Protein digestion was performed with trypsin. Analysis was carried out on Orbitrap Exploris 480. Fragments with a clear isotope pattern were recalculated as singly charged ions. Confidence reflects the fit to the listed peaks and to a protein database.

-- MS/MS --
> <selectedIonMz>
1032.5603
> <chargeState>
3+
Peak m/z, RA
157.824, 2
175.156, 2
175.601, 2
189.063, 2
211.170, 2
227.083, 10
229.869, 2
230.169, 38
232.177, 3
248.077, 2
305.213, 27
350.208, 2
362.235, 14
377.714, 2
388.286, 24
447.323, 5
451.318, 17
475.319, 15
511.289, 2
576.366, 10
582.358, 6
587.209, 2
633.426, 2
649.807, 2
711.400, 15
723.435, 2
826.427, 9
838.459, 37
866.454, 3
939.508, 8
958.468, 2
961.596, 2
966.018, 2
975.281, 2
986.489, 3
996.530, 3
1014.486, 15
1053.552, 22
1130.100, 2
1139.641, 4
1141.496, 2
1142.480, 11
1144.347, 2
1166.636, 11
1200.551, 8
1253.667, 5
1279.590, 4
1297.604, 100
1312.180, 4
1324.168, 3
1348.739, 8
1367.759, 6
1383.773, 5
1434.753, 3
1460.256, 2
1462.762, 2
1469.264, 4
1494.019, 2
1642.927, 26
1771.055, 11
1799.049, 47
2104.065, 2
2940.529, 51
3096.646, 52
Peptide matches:
#1 [TMTpro]-GITFDTGGISLK[TMTpro]PGEGMDEMK[TMTpro], very strong, 99%
Modified residues: a TMTpro tag on the N-terminus, a TMTpro tag on K12 and a TMTpro tag on K21
Molecular formula: C117[13C]21H226N26[15N]6O42S2
Calculated mass: 3094.6500 Da
Mass error: +2.9 ppm
Bonds covered: 17 of 20
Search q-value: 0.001
Observed mass: 3094.659 Da
Order not fixed by the main ion series: L11-K12, G14-E15, G16-M17
Fragment ions:
y1	451.318
y2	582.358
y3	711.400
y4	826.427
y6	1014.486
y8	1200.551
y9	1297.604
b1	362.235
b2	475.319
b3	576.366
b4	723.435
b5	838.459
b6	939.508
b7	996.530
b8	1053.552
b9	1166.636
b10	1253.667
b12	1799.049
y9-H2O	1279.590
b11-H2O	1348.739
a2	447.323
a12	1771.055
internal PGEGMD	587.209
internal SLK[TMTpro]	633.426
whole tag	305.213